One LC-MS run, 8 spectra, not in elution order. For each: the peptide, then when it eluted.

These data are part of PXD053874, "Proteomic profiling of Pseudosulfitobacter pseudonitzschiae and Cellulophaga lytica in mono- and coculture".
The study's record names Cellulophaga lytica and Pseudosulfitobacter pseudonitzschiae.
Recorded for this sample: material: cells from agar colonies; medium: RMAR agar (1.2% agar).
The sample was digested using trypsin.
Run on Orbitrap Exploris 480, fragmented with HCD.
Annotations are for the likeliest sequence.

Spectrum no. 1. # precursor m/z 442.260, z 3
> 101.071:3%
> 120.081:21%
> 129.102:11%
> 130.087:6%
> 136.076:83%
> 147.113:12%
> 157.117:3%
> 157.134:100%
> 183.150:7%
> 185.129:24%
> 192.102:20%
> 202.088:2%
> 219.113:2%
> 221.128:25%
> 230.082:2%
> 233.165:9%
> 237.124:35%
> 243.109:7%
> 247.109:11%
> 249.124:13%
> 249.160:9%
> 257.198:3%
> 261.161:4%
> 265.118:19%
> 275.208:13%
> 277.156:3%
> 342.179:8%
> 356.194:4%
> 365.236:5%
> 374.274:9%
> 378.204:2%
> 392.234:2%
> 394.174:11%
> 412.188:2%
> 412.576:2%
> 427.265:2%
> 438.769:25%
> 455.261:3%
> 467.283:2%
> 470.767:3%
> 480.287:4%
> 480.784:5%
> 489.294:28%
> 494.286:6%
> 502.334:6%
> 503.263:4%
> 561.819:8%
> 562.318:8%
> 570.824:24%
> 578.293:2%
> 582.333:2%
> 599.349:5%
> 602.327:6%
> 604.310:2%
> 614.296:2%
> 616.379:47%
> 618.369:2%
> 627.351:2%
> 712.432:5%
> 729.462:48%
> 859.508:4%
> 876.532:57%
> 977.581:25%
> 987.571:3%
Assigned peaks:
immonium Q: 101.071
immonium F: 120.081
y1-H2O: 129.102
y1-NH3: 130.087
immonium Y: 136.076
y1: 147.113
a2: 157.134
b2: 185.129
internal-TF-CO: 221.128
internal-FI-CO: 233.165
internal-YT-CO: 237.124
internal-NQ: 243.109
internal-YT-H2O: 247.109
internal-TF: 249.124
internal-LY-CO: 249.160
y2-H2O: 257.198
internal-FI: 261.161
internal-YT: 265.118
y2: 275.208
internal-LY: 277.156
internal-NQV: 342.179
internal-INQ: 356.194
y6++: 365.236
y3: 374.274
internal-LYT: 378.204
internal-YTF-H2O: 394.174
internal-YTF: 412.188
y7++: 438.769
internal-INQV: 455.261
y8-H2O++: 480.287
y8-NH3++: 480.784
y8++: 489.294
y4: 502.334
internal-FINQ: 503.263
y9-H2O++: 561.819
y9-NH3++: 562.318
y9++: 570.824
b5-H2O: 578.293
y5-NH3: 599.349
y5: 616.379
y6-NH3: 712.432
y6: 729.462
y7-NH3: 859.508
y7: 876.532
y8: 977.581
Peptide call: ALYTFINQVKK 99%
Retention time: 27.7 min

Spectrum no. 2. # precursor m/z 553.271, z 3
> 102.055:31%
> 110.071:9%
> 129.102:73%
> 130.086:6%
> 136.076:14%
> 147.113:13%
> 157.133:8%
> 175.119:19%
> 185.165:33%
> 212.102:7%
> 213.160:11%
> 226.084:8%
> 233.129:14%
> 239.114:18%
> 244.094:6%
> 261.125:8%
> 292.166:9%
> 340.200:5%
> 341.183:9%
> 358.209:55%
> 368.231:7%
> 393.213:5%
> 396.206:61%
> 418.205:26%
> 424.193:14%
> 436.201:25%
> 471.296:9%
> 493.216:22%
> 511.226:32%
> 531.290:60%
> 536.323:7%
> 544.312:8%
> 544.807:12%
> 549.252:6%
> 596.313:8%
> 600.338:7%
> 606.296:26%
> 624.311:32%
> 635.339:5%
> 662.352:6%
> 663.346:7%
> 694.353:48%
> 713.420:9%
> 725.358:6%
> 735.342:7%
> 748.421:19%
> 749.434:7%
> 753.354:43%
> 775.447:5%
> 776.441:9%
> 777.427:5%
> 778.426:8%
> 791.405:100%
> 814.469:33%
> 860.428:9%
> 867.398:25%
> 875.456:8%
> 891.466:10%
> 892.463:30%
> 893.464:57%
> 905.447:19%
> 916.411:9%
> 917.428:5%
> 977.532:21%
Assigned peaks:
immonium E: 102.055
immonium H: 110.071
immonium Y: 136.076
y1: 175.119
internal-NP: 212.102
internal-EN-H2O: 226.084
internal-PY-CO: 233.129
b2: 239.114
internal-EN: 244.094
internal-PY: 261.125
y6++: 396.206
y3: 418.205
b5: 424.193
b6-H2O: 493.216
b6: 511.226
y4: 531.290
a7: 596.313
b7-H2O: 606.296
b7: 624.311
y5: 694.353
a8: 725.358
b8-H2O: 735.342
b8: 753.354
y6: 791.405
b9: 867.398
y7: 905.447
Peptide call: THGGASLENPYINER 99%
Retention time: 20.3 min

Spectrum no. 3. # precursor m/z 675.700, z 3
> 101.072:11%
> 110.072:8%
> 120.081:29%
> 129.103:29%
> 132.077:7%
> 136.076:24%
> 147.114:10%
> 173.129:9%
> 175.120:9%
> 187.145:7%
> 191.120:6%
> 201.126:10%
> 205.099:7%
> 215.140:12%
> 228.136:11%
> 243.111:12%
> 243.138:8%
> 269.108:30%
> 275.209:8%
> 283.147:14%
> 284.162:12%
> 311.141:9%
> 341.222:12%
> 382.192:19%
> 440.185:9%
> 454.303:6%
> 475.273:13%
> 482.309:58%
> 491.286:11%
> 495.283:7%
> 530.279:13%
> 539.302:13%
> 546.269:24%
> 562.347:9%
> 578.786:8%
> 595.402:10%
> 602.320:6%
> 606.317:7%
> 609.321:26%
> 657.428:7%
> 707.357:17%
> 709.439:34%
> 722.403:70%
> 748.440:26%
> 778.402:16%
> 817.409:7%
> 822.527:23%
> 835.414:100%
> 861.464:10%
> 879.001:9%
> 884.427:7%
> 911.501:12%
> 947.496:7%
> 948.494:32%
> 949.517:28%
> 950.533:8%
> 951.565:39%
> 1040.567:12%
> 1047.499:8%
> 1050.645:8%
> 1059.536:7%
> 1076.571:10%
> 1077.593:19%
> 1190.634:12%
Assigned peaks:
immonium Q: 101.072
immonium H: 110.072
y1-H2O: 129.103
y1: 147.114
internal-LN: 228.136
internal-NQ: 243.111
b2: 269.108
y2: 275.209
internal-LLN: 341.222
b3: 382.192
internal-LLNI: 454.303
b8++: 475.273
y4: 491.286
b4: 495.283
y10-NH3++: 530.279
b9++: 539.302
y5: 606.317
b5: 609.321
y6: 707.357
b6: 722.403
y7: 778.402
y8-H2O: 817.409
y8: 835.414
y16++: 879.001
y9: 948.494
b8: 949.517
y10-NH3: 1059.536
y10: 1076.571
b9: 1077.593
Peptide call: MHLLNILNQLGATDSEKK 99%
Retention time: 35.2 min

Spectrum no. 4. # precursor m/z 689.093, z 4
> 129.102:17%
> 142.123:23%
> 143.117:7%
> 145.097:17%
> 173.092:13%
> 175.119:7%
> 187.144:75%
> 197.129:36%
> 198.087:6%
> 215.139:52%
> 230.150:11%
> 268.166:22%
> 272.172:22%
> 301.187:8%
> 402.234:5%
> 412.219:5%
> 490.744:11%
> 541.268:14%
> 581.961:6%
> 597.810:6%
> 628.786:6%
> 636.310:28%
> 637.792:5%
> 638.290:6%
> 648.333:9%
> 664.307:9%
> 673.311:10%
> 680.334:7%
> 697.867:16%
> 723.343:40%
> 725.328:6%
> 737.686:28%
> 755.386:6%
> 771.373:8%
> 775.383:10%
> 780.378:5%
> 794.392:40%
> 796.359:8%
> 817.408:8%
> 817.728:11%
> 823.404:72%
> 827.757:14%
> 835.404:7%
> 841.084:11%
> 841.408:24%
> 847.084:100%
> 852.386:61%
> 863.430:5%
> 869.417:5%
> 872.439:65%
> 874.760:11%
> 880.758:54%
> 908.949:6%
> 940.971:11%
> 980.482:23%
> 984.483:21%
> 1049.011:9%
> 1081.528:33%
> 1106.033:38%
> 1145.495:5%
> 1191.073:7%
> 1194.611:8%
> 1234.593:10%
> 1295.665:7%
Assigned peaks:
internal-TA-CO: 145.097
internal-TA: 173.092
y1: 175.119
a2: 187.144
b2-H2O: 197.129
b2: 215.139
internal-TK: 230.150
b3-H2O: 268.166
b5-H2O: 412.219
y8++: 490.744
y9++: 541.268
y15+++: 581.961
y10++: 597.810
y5: 636.310
y11++: 648.333
y12++: 697.867
y6: 723.343
y19+++: 737.686
y13++: 755.386
b15-H2O++: 771.373
y20+++: 775.383
b15++: 780.378
y21+++: 794.392
y22+++: 823.404
y23+++: 847.084
y7: 852.386
y15-H2O++: 863.430
y15++: 872.439
y24+++: 880.758
y16++: 940.971
y8: 980.482
y17++: 984.483
y18++: 1049.011
y9: 1081.528
y19++: 1106.033
y21++: 1191.073
y10: 1194.611
y22++: 1234.593
y11: 1295.665
Peptide call: ITASGINESHPHDVTITKESPNYSR 99%
Retention time: 16.3 min

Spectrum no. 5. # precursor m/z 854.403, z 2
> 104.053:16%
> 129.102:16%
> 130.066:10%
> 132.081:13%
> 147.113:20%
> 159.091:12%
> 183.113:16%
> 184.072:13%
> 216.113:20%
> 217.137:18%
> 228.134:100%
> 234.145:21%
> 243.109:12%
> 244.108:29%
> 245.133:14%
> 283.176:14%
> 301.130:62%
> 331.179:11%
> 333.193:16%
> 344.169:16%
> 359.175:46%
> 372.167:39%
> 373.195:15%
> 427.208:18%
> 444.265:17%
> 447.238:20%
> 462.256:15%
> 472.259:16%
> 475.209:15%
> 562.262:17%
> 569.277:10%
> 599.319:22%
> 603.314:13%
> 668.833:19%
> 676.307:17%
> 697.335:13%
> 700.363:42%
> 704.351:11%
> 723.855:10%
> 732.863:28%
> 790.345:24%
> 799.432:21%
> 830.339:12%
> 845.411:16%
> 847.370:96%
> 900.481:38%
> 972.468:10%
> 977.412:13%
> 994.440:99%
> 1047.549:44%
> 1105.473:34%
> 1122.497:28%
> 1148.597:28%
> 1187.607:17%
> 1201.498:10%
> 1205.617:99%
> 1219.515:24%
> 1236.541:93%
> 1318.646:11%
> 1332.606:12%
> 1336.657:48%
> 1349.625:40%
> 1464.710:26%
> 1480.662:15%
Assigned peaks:
immonium M: 104.053
y1-H2O: 129.102
y1: 147.113
immonium W: 159.091
internal-ML-CO: 217.137
b3: 228.134
internal-NQ: 243.109
internal-ML: 245.133
a4: 331.179
y2: 333.193
b4: 359.175
a5: 444.265
y3: 447.238
b5: 472.259
y4: 562.262
b6-NH3: 569.277
y5: 676.307
b7-NH3: 697.335
y6: 790.345
y7-NH3: 830.339
y7: 847.370
y8-NH3: 977.412
y8: 994.440
y9-NH3: 1105.473
y9: 1122.497
y10-NH3: 1219.515
y10: 1236.541
y11-NH3: 1332.606
y11: 1349.625
y12: 1480.662
Peptide call: GAVMLNQFGNNDNWK 99%
Further peaks fit a co-eluting peptide: GWGAMGTFTVTHDISK (2+, m/z 854.41): y2 234.145, b2 244.108, b3 301.130, b4 372.167, y4 462.256, y5 599.319, y6 700.363, y7 799.432, y8 900.481, y9 1047.549, y10 1148.597, y11 1205.617, y12 1336.657, y14 1464.710
Retention time: 31.0 min

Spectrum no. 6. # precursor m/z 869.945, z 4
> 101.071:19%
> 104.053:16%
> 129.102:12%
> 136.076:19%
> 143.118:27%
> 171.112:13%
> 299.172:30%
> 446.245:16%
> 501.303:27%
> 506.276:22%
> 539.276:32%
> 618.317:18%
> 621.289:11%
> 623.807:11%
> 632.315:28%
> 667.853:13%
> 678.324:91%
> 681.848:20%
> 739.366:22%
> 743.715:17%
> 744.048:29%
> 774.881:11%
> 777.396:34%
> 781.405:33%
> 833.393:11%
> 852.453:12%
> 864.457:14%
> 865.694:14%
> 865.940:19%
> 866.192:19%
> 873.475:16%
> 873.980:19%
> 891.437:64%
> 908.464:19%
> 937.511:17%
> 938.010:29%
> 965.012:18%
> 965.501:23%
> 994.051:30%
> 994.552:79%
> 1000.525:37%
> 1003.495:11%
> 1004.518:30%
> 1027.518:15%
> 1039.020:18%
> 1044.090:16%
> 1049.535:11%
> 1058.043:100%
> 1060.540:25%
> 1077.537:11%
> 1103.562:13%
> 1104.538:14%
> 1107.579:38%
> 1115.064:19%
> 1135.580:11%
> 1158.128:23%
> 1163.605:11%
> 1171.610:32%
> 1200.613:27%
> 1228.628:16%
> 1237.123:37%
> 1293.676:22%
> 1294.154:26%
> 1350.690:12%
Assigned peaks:
immonium Q: 101.071
immonium M: 104.053
a2: 143.118
b2: 171.112
b3: 299.172
b8++: 446.245
y4: 506.276
b10++: 539.276
b11-NH3++: 623.807
b11++: 632.315
y6: 678.324
b12++: 681.848
b13++: 739.366
b20+++: 743.715
b20+++ iso1: 744.048
b14++: 774.881
y7: 777.396
b21+++: 781.405
precursor-NH3++++: 865.694
precursor-NH3++++ iso1: 865.940
precursor-NH3++++ iso2: 866.192
b8-H2O: 873.475
y8: 891.437
y16++: 908.464
y17++: 965.012
y18++: 1000.525
y9: 1004.518
y19-NH3++: 1049.535
y19++: 1058.043
b10: 1077.537
y20++: 1107.579
b20++: 1115.064
b21++: 1171.610
y21++: 1200.613
b22-NH3++: 1228.628
b22++: 1237.123
b23++: 1293.676
b24++: 1350.690
Peptide call: GLQVKNHNGEWVDAIARPDQLMINVGDMLSR 99%
Retention time: 43.3 min

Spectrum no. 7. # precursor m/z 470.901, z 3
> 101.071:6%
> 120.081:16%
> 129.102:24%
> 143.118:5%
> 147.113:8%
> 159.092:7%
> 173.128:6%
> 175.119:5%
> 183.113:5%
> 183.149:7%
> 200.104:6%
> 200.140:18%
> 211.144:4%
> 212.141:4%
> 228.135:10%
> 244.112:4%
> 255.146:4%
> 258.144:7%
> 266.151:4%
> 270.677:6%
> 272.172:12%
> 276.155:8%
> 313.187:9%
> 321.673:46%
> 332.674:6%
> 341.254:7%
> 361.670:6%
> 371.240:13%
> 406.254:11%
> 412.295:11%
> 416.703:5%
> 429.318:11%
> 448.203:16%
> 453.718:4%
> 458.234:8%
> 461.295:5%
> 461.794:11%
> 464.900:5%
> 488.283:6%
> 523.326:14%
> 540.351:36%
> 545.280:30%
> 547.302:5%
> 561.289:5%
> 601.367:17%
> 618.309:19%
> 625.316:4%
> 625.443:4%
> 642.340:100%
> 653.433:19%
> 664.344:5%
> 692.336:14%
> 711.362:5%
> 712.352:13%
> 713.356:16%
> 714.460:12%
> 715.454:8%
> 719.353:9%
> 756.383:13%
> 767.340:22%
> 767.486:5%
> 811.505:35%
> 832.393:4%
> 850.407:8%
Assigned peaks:
immonium F: 120.081
y1-H2O: 129.102
y1: 147.113
y2-H2O: 258.144
y2: 276.155
b8-H2O++: 416.703
y4: 448.203
b4: 458.234
precursor-H2O+++: 464.900
y5: 561.289
y6: 618.309
a6: 664.344
b6: 692.336
y7: 719.353
b8-H2O: 832.393
b8: 850.407
Peptide call: SRVDSFTGIGDEK 99%
Retention time: 19.7 min

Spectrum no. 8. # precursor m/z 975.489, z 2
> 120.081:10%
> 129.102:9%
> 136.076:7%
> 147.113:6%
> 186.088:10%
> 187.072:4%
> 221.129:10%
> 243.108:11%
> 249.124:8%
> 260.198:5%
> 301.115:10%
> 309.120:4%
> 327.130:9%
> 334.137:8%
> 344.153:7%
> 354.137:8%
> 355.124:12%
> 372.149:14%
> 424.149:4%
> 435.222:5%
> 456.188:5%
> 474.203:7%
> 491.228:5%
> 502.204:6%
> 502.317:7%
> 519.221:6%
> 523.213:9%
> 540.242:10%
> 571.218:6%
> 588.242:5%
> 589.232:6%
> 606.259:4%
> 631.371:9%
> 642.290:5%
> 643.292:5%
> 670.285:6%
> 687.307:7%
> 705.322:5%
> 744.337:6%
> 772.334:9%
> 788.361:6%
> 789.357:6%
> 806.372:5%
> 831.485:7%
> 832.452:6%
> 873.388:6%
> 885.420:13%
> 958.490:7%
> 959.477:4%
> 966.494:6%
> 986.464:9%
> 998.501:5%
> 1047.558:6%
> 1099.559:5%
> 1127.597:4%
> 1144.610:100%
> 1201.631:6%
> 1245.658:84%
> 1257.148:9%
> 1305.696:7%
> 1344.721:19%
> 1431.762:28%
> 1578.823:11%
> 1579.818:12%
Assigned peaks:
immonium F: 120.081
y1-H2O: 129.102
y1: 147.113
b2: 186.088
internal-GE: 187.072
b3: 243.108
y2: 260.198
internal-NGE: 301.115
b4-H2O: 354.137
b4-NH3: 355.124
b4: 372.149
internal-FSVT: 435.222
a5: 491.228
y4: 502.317
b5: 519.221
b6-H2O: 588.242
b6-NH3: 589.232
b6: 606.259
y5: 631.371
internal-PSETVE: 643.292
b7-H2O: 687.307
b7: 705.322
b8-H2O: 788.361
b8: 806.372
y7: 831.485
b9-H2O: 885.420
precursor-H2O++: 966.494
y9: 1047.558
y10-NH3: 1127.597
y10: 1144.610
y11: 1245.658
y12: 1344.721
y13: 1431.762
y14: 1578.823
y14 iso1: 1579.818
Peptide call: ANGEFSVTPSETVEELIK 99%
Retention time: 39.8 min